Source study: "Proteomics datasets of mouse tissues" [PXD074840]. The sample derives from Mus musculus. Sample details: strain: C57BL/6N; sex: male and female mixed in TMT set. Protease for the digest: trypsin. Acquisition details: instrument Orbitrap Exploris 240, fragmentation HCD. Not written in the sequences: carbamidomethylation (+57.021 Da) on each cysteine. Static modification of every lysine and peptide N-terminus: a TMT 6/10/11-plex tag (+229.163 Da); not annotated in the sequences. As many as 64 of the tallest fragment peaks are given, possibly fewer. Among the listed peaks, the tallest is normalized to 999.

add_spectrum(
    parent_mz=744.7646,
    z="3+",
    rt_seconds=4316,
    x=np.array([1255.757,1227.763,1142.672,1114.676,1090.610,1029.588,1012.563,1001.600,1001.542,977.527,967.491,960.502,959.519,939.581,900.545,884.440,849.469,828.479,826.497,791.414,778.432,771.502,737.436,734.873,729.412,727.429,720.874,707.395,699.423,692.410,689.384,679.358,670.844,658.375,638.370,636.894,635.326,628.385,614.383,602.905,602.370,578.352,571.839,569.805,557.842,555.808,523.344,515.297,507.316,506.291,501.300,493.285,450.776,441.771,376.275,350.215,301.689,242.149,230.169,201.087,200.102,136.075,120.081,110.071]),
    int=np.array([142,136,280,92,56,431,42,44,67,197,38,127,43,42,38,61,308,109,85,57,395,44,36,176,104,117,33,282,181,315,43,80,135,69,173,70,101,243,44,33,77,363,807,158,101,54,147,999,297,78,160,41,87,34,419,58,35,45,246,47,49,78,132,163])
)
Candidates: {"RVAGSVTELIQAAEAMK": "near certain, 99%"}
Elemental formula: C91[13C]8H172N24[15N]2O29S
Calculated mass: 2231.2713 Da
Precursor error: +0.3 ppm
Explained intensity: 68%
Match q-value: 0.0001
Observed mass: 2231.272 Da
Peak labels: 200.102 = internal-QA, 201.087 = internal-AE, 230.169 = tag ion, 242.149 = internal-IQ, 376.275 = y(1), 441.771 = b(7)-H2O 2+, 450.776 = b(7) 2+, 506.291 = b(8)-H2O 2+, 507.316 = y(2), 515.297 = b(8) 2+, 571.839 = b(9) 2+, 578.352 = y(3), 628.385 = b(10) 2+, 689.384 = y(4)-H2O, 692.410 = b(11) 2+, 707.395 = y(4), 778.432 = y(5), 849.469 = y(6), 900.545 = b(7), 959.519 = y(7)-H2O, 960.502 = y(7)-NH3, 977.527 = y(7), 1012.563 = b(8)-NH3, 1029.588 = b(8), 1090.610 = y(8), 1114.676 = a(9), 1142.672 = b(9), 1227.763 = a(10), 1255.757 = b(10)
Likely co-fragmented peptide: GNVQVVIPFLTESYSSSQDPPEK (4+, m/z 745.65): 602.370 = y(3), 699.423 = y(4), 727.429 = b(5), 826.497 = b(6), 939.581 = b(7)